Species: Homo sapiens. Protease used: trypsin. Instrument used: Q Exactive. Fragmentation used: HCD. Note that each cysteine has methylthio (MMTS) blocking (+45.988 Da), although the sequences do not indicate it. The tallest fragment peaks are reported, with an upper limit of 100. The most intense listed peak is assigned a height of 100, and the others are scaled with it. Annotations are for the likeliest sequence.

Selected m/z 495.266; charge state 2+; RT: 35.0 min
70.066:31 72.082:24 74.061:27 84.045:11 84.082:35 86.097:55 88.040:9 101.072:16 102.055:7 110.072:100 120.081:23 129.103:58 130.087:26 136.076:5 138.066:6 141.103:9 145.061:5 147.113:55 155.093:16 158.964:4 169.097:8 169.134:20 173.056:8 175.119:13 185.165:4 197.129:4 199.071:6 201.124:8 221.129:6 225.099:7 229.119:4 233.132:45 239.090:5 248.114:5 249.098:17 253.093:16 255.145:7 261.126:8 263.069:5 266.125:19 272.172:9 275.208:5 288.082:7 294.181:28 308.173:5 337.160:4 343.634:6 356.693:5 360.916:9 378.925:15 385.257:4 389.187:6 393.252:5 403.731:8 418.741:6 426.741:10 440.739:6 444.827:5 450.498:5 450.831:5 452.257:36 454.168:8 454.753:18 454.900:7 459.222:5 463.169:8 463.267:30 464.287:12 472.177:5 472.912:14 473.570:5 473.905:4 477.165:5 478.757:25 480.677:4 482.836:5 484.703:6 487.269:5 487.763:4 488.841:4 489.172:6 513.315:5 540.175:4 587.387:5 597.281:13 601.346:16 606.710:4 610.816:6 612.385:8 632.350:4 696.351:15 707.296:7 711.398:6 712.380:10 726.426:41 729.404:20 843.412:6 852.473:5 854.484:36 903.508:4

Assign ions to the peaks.
72.082: imm V, 84.045: imm Q-NH3, 84.082: imm K-NH3, 86.097: imm L/I, 101.072: imm Q, 110.072: imm H, 120.081: imm F, 129.103: y1-H2O+, 130.087: y1-NH3+, 147.113: y1+, 197.129: b2-CH4SO+, 233.132: a2+, 261.126: b2+, 294.181: y2+, 308.173: int HAV, 337.160: int QHA, 356.693: y6-NH3++, 389.187: b3+, 393.252: y3+, 463.267: p-CH4SO++, 464.287: y4+, 597.281: b5+, 601.346: y5+, 632.350: b6-CH4SO+, 696.351: b6+, 712.380: y6-NH3+, 729.404: y6+, 843.412: b7+

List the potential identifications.
M(+15.99)IQHAVFK
Confidence in the match: very strong
Alternative assignments: none close

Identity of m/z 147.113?
The peak at m/z 147.113 is y1+: the last residue (K), charge 1+.